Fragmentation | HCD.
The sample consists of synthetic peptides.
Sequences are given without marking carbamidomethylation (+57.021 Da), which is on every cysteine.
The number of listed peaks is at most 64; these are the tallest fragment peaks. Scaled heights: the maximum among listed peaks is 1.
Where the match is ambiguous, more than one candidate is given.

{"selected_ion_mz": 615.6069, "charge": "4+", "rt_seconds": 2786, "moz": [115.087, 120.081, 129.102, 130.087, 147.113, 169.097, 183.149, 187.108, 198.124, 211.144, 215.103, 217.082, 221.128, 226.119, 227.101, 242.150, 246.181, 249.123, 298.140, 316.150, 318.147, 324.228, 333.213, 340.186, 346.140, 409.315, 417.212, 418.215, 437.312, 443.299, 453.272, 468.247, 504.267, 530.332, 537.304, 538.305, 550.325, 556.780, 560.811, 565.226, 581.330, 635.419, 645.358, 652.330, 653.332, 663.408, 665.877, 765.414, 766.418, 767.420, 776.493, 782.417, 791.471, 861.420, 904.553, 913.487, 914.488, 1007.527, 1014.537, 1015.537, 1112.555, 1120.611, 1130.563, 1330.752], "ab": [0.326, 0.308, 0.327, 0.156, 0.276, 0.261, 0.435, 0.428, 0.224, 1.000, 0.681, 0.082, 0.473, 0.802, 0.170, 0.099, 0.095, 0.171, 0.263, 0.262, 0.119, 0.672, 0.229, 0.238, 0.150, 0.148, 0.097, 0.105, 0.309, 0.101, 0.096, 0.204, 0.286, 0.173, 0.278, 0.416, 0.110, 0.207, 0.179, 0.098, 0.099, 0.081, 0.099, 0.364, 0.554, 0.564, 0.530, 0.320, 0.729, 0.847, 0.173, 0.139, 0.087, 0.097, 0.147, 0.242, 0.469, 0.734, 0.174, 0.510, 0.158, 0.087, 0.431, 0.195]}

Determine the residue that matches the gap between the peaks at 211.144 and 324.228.
The gap is 113.084, which matches leucine or isoleucine (L/I), residue mass 113.084.

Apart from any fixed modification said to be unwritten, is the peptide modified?
No modifications to list.

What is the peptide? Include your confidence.
LPLLPELQPQPLLPQHDSPAKK
Assignment confidence: very strong
Other contenders: none in contention

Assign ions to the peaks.
- b2, 211.144
- y9, 1007.527
- b3, 324.228
- b6, 663.408
- y12++, 665.877
- a2, 183.149
- y1-H2O, 129.102
- b4, 437.312
- y9++, 504.267
- y1, 147.113
- int LPE, 340.186
- int PELQ, 468.247
- y12, 1330.752
- y10++, 560.811
- y5, 530.332
- b7, 776.493
- y1-NH3, 130.087
- a4, 409.315
- b8, 904.553
- y7, 782.417
- int PLLPE, 550.325
- y4, 443.299
- y6, 645.358
- int LLPE, 453.272
- y10, 1120.611

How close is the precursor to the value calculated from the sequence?
Theory gives m/z 615.6060; the error is then +1.5 ppm.

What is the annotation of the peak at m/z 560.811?
That peak, m/z 560.811, is y10++: the last 10 residues (LPQHDSPAKK), charge 2+.

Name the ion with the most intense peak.
m/z 211.144 corresponds to b2, i.e. the first 2 residues (LP), charge 1+.

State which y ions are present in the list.
y1, y4, y5, y6, y7, y9, y10 and y12.